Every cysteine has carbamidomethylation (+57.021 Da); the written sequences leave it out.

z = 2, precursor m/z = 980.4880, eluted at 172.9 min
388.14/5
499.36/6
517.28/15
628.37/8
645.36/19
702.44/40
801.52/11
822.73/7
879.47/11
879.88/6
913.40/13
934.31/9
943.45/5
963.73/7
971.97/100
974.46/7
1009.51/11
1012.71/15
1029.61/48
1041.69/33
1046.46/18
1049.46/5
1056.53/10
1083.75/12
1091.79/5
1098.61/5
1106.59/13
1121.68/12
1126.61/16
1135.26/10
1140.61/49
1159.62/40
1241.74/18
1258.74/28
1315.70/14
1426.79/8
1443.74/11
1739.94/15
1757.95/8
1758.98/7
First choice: QAAITSDLMDIVGGAEALKG
Certainty: very likely
Competing matches: n/a
Modified residues: none
Formula: C83H142N22O30S
Share of listed intensity explained: 61%
Bonds covered: 7 of 19
Taxon: Desulfococcus multivorans
Neutral mass: 1958.961 Da
Explained peaks:
388.14/5 [y4]
499.36/6 [y5-H2O]
517.28/15 [y5]
628.37/8 [y7-NH3 or y13-H2O++]
645.36/19 [y7]
702.44/40 [y8]
801.52/11 [y9]
822.73/7 [n/a]
879.47/11 [n/a]
879.88/6 [n/a]
913.40/13 [b9-H2O]
934.31/9 [n/a]
943.45/5 [n/a]
963.73/7 [n/a]
971.97/100 [parent-H2O++]
974.46/7 [n/a]
1009.51/11 [n/a]
1012.71/15 [n/a]
1029.61/48 [y11]
1041.69/33 [n/a]
1046.46/18 [b10]
1049.46/5 [n/a]
1056.53/10 [n/a]
1083.75/12 [n/a]
1091.79/5 [n/a]
1098.61/5 [n/a]
1106.59/13 [n/a]
1121.68/12 [n/a]
1126.61/16 [n/a]
1135.26/10 [n/a]
1140.61/49 [n/a]
1159.62/40 [b11]
1241.74/18 [b12-NH3]
1258.74/28 [b12]
1315.70/14 [b13]
1426.79/8 [b15-NH3]
1443.74/11 [b15]
1739.94/15 [b18-NH3]
1757.95/8 [n/a]
1758.98/7 [n/a]

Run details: The biological material was derived from Desulfococcus multivorans DSM 2059. Proteogenomic study of how Desulfobacteraceae sulfate-reducing bacteria achieve nutritional versatility. Desulfococcus multivorans 1be1 was grown on many single substrates (17 conditions), and whole-cell soluble proteomes from three biological replicates per substrate were profiled by shotgun LC-MS/MS to find substrate-specific and constitutive proteins. The peptides result from digestion with trypsin. The measurements were made on Bruker Daltonics amaZon series. Fragments were measured at unit resolution, so match them within 0.5 m/z.